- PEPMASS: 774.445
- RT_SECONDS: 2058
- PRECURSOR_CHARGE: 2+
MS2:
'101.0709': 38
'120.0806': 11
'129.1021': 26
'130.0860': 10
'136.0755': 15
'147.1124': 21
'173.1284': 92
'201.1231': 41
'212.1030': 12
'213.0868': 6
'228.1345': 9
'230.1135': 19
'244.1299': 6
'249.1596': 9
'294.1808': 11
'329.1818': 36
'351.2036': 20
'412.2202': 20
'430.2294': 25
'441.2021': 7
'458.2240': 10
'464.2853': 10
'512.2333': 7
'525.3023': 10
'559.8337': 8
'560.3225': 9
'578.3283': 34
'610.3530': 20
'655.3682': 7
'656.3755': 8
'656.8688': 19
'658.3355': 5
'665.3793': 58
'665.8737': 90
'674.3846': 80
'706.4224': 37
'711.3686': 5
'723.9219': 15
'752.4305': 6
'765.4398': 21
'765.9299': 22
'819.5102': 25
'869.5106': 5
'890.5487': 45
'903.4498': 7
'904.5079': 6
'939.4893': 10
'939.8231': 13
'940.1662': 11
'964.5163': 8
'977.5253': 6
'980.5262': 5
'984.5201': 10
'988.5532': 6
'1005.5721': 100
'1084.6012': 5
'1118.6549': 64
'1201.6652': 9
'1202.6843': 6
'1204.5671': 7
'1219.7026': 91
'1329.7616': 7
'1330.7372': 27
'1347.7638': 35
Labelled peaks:
- imm(Q), 101.0709
- imm(F), 120.0806
- y1-H2O, 129.1021
- y1-NH3, 130.0860
- y1, 147.1124
- a2, 173.1284
- b2, 201.1231
- internal QT-H2O, 212.1030
- internal VQ, 228.1345
- internal QT, 230.1135
- y2, 294.1808
- b3, 329.1818
- y3, 351.2036
- b4-H2O, 412.2202
- b4, 430.2294
- internal QTLD, 458.2240
- y4, 464.2853
- b5-H2O, 525.3023
- y10++, 559.8337
- y5, 578.3283
- y11++, 610.3530
- b6, 658.3355
- y12-H2O++, 665.3793
- y12-NH3++, 665.8737
- y12++, 674.3846
- y6, 706.4224
- b7-H2O, 711.3686
- y13++, 723.9219
- parent-H2O++, 765.4398
- parent-NH3++, 765.9299
- y7, 819.5102
- y8, 890.5487
- y9-NH3, 988.5532
- y9, 1005.5721
- b10, 1084.6012
- y10, 1118.6549
- y11-NH3, 1202.6843
- y11, 1219.7026
- y12-H2O, 1329.7616
- y12-NH3, 1330.7372
- y12, 1347.7638
Match: TVQTLDALKNLGFK
Certainty: 99%
Molecular formula: C70H118N18O21
Bonds covered: 13 of 13
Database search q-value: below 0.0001
Protein: DNA-directed RNA polymerase subunit beta' (rpoC, B2UQY1)
Position in protein: 628-641
Taxon: Akkermansia muciniphila
Measured neutral mass: 1546.875 Da
Stretches of unproven order: none

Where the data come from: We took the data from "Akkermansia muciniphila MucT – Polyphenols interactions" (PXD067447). The material is from Akkermansia muciniphila ATCC BAA-835. The digest was prepared with trypsin. Fragmentation by HCD; spectra measured on Orbitrap Exploris 480.